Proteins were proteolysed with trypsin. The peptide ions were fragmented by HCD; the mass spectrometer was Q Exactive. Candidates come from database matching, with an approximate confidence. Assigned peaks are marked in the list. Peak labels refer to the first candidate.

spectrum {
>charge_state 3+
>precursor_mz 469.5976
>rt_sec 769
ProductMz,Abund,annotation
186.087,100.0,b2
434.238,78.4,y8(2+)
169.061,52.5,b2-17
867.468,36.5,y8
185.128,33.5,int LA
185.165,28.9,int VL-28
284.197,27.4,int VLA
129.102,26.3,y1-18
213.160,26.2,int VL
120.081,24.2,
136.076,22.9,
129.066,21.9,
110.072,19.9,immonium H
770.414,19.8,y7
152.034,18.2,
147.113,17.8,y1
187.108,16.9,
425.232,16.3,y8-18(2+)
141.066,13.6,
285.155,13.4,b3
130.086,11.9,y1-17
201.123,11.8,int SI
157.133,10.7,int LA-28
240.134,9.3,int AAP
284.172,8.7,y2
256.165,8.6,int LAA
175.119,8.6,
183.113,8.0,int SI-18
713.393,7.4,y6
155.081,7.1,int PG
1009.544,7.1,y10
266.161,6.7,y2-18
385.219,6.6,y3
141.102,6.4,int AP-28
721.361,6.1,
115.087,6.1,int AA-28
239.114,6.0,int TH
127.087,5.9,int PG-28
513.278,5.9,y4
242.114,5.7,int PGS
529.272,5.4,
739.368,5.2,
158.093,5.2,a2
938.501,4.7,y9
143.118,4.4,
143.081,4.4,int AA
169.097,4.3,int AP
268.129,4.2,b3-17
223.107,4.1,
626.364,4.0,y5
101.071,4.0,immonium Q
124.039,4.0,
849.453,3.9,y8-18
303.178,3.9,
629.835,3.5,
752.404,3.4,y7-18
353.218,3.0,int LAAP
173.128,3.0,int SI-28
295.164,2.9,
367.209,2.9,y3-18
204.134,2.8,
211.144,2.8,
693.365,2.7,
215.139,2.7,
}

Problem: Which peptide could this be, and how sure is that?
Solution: GQVLAAPGSIQTHK - 99%

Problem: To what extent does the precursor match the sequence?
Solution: Taking 469.5965 as the calculated m/z, the error equals +2.3 ppm.

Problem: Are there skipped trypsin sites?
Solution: There are none.

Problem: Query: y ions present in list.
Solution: y1, y2, y3, y4, y5, y6, y7, y8, y9 and y10.